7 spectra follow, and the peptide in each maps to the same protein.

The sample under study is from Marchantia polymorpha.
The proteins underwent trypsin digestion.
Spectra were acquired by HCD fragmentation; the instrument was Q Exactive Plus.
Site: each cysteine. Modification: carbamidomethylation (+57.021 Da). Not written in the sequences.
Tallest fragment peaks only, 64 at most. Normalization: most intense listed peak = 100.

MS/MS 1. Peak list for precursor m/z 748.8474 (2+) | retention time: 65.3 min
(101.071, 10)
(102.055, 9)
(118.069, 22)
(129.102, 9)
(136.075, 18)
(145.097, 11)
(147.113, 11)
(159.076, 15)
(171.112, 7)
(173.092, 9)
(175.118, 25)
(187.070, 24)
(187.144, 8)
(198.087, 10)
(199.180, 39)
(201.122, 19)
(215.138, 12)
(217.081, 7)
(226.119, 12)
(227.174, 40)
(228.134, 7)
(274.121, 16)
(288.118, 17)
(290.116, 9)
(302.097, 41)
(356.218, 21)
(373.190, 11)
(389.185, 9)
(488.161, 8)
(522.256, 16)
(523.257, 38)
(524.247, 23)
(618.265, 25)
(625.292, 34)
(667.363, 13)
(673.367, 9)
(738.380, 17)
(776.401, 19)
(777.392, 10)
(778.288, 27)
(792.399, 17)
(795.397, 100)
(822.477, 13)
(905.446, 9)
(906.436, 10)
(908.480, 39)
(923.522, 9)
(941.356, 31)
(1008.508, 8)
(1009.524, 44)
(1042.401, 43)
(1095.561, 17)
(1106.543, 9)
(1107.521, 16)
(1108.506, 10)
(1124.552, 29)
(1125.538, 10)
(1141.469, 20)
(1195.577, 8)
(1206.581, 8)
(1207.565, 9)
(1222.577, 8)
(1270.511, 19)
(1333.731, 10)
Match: GEDADTLGLTGYER - very high, 99%
Peak annotations: y7 at 795.40, y9 at 1009.52, b3 at 302.10, y8 at 908.48, y5 at 625.29, y10 at 1124.55, y1 at 175.12, b2 at 187.07, y4 at 524.25, imm(Y) at 136.08, y6 at 738.38, ADT internal at 288.12, y10-NH3 at 1107.52, a2 at 159.08, y7-H2O at 777.39, imm(E) at 102.06, y10-H2O at 1106.54, b5 at 488.16

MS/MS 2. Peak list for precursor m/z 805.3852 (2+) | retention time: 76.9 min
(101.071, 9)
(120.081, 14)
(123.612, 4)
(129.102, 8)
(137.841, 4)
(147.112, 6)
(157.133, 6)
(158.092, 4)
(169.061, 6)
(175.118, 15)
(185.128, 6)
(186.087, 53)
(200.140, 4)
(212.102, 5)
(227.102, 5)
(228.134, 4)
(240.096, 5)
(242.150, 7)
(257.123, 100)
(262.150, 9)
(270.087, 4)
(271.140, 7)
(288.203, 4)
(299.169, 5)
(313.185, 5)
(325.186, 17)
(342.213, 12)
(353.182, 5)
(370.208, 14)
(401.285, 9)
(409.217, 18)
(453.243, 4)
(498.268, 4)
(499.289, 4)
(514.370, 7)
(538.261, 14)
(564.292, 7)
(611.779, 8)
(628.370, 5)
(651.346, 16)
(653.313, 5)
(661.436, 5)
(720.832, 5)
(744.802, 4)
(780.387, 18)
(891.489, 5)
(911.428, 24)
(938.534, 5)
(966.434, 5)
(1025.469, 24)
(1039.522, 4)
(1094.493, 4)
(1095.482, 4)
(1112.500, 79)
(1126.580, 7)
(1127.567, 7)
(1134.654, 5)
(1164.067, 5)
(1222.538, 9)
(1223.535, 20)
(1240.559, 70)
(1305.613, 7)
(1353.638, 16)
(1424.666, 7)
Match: ANALQSNMELEFSR - very high, 99%
Peak annotations: b3 at 257.12, y9 at 1112.50, y10 at 1240.56, b2 at 186.09, y8 at 1025.47, y7 at 911.43, y10-NH3 at 1223.54, y3 at 409.22, y6 at 780.39, y5 at 651.35, y11 at 1353.64, y1 at 175.12, y4 at 538.26, imm(F) at 120.08, b4 at 370.21, a4 at 342.21, y2 at 262.15, y10-H2O at 1222.54, imm(Q) at 101.07, y10-H2O^2+ at 611.78, LQ internal at 242.15, AL internal at 185.13, b2-NH3 at 169.06, AL-CO internal at 157.13, ALQ internal at 313.19, NAL internal at 299.17, b3-NH3 at 240.10, b4-NH3 at 353.18, b5 at 498.27, y9-NH3 at 1095.48, a2 at 158.09, y9-H2O at 1094.49

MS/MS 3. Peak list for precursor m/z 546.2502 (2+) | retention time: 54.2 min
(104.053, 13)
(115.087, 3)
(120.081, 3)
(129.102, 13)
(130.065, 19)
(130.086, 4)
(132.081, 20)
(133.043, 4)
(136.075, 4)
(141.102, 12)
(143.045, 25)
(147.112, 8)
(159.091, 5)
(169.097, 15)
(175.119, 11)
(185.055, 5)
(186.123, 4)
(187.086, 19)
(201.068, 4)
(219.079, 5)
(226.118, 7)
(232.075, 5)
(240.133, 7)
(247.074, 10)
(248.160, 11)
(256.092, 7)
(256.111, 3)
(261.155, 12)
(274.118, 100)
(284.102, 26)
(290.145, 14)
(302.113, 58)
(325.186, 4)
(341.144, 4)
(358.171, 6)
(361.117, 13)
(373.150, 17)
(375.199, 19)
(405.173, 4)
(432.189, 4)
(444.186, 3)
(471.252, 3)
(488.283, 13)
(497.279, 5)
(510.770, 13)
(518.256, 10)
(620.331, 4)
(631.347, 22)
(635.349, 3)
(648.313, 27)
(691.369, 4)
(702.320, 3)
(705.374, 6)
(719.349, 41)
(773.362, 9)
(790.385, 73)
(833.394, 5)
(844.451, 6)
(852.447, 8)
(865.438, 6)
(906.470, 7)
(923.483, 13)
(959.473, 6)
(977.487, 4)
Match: DWAACLNNK - very high, 99%
Peak annotations: a2 at 274.12, y7 at 790.39, b2 at 302.11, y6 at 719.35, y5 at 648.31, b2-H2O at 284.10, y3 at 375.20, b3 at 373.15, y4 at 488.28, y1-H2O at 129.10, y2 at 261.16, y7-NH3 at 773.36, y1 at 147.11, y3-NH3 at 358.17, imm(W) at 159.09, AC internal at 232.08, imm(C(cam)) at 133.04, y1-NH3 at 130.09, y6-NH3 at 702.32, b4 at 444.19, y4-NH3 at 471.25

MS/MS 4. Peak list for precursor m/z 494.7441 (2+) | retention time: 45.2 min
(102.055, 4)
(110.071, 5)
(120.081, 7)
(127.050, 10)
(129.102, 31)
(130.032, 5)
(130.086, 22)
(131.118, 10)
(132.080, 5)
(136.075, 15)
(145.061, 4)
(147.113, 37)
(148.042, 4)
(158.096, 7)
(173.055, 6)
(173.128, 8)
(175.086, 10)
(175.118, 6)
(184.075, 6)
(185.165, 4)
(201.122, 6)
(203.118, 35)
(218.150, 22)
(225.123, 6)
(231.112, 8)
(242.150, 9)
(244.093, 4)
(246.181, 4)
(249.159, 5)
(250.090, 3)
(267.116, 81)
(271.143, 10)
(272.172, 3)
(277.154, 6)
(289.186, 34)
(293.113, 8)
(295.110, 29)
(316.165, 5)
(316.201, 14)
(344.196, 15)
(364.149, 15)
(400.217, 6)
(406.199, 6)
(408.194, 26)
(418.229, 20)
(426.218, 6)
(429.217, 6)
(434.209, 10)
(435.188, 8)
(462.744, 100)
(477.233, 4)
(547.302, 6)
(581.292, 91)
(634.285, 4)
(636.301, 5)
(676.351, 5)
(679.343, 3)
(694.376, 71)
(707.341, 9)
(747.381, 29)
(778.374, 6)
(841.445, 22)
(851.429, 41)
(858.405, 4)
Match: M(ox)FIYEAAK - very high, 99%
Peak annotations: precursor-CH4SO^2+ at 462.74, y5 at 581.29, a2 at 267.12, y6 at 694.38, y1 at 147.11, y3 at 289.19, y1-H2O at 129.10, b2 at 295.11, b3 at 408.19, y1-NH3 at 130.09, y2 at 218.15, y7 at 841.45, y4 at 418.23, imm(Y) at 136.08, YEA internal at 364.15, b3-CH4SO at 344.20, b6-CH4SO at 707.34, YEAA internal at 435.19, b2-CH4SO at 231.11, YE internal at 293.11, imm(F) at 120.08, b7-CH4SO at 778.37, IYE internal at 406.20, y2-NH3 at 201.12, y4-H2O at 400.22, IY internal at 277.15, b5-CH4SO at 636.30, IY-CO internal at 249.16, IYEA internal at 477.23, imm(E) at 102.06

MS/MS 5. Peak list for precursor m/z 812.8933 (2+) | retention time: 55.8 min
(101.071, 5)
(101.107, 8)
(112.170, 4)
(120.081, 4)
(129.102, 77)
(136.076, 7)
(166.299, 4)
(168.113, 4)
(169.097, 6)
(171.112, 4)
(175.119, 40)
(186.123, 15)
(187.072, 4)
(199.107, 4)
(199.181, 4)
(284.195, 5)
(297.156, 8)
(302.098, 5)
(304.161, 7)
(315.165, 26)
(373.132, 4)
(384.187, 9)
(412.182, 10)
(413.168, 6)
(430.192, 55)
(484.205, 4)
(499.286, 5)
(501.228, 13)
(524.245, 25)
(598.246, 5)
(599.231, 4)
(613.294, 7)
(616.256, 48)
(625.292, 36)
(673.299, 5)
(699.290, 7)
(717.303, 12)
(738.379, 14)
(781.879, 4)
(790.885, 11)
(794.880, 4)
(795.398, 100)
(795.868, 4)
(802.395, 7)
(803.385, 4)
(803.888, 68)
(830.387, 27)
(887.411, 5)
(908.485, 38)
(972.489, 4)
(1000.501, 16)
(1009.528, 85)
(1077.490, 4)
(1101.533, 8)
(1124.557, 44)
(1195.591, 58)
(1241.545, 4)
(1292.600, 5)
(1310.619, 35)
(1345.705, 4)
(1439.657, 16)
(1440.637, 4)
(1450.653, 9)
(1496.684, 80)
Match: KGEDADTLGLTGYER - very high, 99%
Peak annotations: y7 at 795.40, y9 at 1009.53, y14 at 1496.68, precursor-H2O^2+ at 803.89, y11 at 1195.59, b4 at 430.19, b6 at 616.26, y10 at 1124.56, y1 at 175.12, y8 at 908.49, y5 at 625.29, y12 at 1310.62, b8 at 830.39, b3 at 315.17, y4 at 524.25, y13 at 1439.66, b10 at 1000.50, b2 at 186.12, y6 at 738.38, b5 at 501.23, b7 at 717.30, b4-H2O at 412.18, b14 at 1450.65, b3-H2O at 297.16, b11 at 1101.53, a1 at 101.11, b7-H2O at 699.29, y2 at 304.16, imm(Y) at 136.08, a8 at 802.40, b4-NH3 at 413.17, b2-NH3 at 169.10, b6-H2O at 598.25, y12-H2O at 1292.60, GED internal at 302.10, b9 at 887.41, LGL internal at 284.20, GEDA internal at 373.13, GE internal at 187.07, LG internal at 171.11, b5-NH3 at 484.21, b2-H2O at 168.11, b6-NH3 at 599.23

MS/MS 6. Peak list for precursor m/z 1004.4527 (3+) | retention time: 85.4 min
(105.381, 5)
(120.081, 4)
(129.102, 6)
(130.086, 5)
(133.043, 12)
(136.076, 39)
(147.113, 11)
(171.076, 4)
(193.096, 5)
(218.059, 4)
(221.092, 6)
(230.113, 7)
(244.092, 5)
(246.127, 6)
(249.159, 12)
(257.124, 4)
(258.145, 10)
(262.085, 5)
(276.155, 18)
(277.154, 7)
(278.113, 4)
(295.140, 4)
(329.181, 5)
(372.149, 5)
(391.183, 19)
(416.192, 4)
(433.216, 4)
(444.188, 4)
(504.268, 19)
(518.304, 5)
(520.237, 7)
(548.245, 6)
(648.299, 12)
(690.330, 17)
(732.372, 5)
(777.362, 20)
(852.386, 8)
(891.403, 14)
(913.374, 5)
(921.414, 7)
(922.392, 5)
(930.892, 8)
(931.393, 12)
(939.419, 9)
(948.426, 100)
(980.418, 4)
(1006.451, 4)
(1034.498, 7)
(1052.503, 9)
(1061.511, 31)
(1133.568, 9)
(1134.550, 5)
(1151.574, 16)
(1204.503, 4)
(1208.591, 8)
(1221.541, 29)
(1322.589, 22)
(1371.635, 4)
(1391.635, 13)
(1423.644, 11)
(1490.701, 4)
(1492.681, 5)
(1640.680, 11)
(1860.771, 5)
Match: YLDQQGFSLVGYGCTTCIGNSGELDEK - very high, 99%
Peak annotations: y9 at 948.43, imm(Y) at 136.08, y10 at 1061.51, y11 at 1221.54, y12 at 1322.59, y7 at 777.36, y4 at 504.27, y3 at 391.18, y2 at 276.16, y6 at 690.33, b10 at 1151.57, y8 at 891.40, imm(C(cam)) at 133.04, a2 at 249.16, y9-NH3 at 931.39, b5 at 648.30, y13 at 1423.64, y1 at 147.11, y15 at 1640.68, y2-H2O at 258.15, b8 at 939.42, b9 at 1052.50, b10-H2O at 1133.57, b7 at 852.39, b11 at 1208.59, y17^2+ at 930.89, b2 at 277.15, b9-H2O at 1034.50, b4 at 520.24, b8-H2O at 921.41, y1-H2O at 129.10, GY internal at 221.09, CT internal at 262.09, b10-NH3 at 1134.55, b8-NH3 at 922.39, GY-CO internal at 193.10, DQQ internal at 372.15, y17 at 1860.77, DQ internal at 244.09, y1-NH3 at 130.09, y18^2+ at 980.42, y11-NH3 at 1204.50, GYG internal at 278.11, imm(F) at 120.08, GC internal at 218.06, QQ internal at 257.12

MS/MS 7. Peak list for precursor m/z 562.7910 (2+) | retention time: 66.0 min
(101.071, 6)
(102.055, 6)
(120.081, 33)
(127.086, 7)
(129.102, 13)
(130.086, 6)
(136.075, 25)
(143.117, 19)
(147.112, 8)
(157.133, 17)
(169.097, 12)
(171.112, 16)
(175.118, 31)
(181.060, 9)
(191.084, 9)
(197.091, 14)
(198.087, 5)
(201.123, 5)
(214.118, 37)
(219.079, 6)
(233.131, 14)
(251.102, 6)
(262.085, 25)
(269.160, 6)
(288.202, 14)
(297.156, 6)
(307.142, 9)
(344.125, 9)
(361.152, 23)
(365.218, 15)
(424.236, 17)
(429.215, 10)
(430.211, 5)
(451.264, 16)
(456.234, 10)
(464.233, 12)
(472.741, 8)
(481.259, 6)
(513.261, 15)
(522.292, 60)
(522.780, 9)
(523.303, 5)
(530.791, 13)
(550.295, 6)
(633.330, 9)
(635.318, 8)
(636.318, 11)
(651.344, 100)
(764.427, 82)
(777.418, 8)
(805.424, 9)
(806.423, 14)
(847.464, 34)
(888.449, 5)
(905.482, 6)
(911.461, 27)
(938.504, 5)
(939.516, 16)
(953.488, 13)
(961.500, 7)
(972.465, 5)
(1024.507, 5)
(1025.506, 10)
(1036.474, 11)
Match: VNM(ox)IEAYLR - very high, 99%
Peak annotations: y5 at 651.34, y6 at 764.43, b2 at 214.12, y7-CH4SO at 847.46, y1 at 175.12, y7 at 911.46, NM(ox) internal at 262.09, imm(Y) at 136.08, b3 at 361.15, y7-CH4SO^2+ at 424.24, y3 at 451.26, y8^2+ at 513.26, y2 at 288.20, b2-NH3 at 197.09, precursor-CH4SO^2+ at 530.79, y8 at 1025.51, y7^2+ at 456.23, y5-H2O at 633.33, b3-NH3 at 344.13, y8-CH4SO at 961.50, imm(E) at 102.06, b3-CH4SO at 297.16, y8-CH4SO^2+ at 481.26

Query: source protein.
aconitate hydratase (AXG93_1409s1050, A0A176WHX0).

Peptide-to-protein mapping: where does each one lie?
ANALQSNMELEFSR (374-387), VNMIEAYLR (568-576), DWAACLNNK (626-634), YLDQQGFSLVGYGCTTCIGNSGELDEK (728-754), MFIYEAAK (989-996), KGEDADTLGLTGYER (1059-1073), GEDADTLGLTGYER (1060-1073).

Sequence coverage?
Covered: 82 of 1132 residues = 7%.